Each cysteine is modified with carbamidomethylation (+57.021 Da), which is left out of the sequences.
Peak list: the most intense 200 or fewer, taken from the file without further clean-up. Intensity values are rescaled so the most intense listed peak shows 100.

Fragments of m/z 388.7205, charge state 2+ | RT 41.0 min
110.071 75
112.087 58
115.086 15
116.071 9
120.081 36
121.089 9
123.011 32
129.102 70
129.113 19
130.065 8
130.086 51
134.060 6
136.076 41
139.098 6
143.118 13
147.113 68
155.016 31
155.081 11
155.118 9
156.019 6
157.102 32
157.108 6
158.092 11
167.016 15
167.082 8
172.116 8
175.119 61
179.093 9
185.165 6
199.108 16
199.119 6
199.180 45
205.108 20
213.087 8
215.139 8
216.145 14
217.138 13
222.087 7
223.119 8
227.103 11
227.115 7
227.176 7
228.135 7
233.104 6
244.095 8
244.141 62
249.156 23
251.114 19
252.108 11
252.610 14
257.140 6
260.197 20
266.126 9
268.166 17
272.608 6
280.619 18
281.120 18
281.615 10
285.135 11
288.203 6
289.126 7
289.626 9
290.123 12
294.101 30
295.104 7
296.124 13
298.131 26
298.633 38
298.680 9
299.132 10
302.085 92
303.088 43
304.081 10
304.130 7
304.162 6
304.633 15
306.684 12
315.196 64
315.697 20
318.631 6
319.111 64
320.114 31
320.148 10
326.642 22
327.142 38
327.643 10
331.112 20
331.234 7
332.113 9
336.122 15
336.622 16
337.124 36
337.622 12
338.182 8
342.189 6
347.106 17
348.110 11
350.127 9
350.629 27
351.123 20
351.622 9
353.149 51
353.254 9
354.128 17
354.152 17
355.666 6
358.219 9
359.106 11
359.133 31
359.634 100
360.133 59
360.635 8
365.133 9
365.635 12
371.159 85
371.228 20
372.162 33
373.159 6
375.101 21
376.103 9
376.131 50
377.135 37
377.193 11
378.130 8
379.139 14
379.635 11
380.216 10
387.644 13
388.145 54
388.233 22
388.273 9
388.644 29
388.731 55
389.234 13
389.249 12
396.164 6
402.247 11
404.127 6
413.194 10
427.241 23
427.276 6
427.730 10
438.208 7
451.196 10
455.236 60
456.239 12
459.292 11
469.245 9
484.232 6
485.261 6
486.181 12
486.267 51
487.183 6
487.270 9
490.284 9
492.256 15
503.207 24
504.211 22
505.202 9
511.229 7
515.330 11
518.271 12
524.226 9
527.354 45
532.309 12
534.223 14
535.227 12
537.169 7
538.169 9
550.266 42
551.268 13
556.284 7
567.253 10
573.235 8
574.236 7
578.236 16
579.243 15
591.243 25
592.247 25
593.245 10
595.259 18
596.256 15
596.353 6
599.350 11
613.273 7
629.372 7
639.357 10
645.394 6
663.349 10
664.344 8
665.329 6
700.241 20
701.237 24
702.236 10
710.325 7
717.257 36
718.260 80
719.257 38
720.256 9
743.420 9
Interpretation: LIMQSGK
P(correct): 55%
Also possible: none found
Measured neutral mass: 775.426 Da
Peak assignments: y1 = 147.113, y5 = 550.266, y6 = 663.349, b2 = 227.176, b3 = 358.219, b4 = 486.267, y1-H2O = 129.102, y1-NH3 = 130.086, b4-NH3 = 469.245, b5-NH3 = 556.284, a2 = 199.180, b4 isotope = 487.270, y5 isotope = 551.268

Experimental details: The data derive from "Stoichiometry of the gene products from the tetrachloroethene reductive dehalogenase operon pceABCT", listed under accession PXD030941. Taxon: Dehalobacter restrictus. The peptides come from proteins digested with trypsin. Instrument: Orbitrap Exploris 480 (fragmentation by HCD).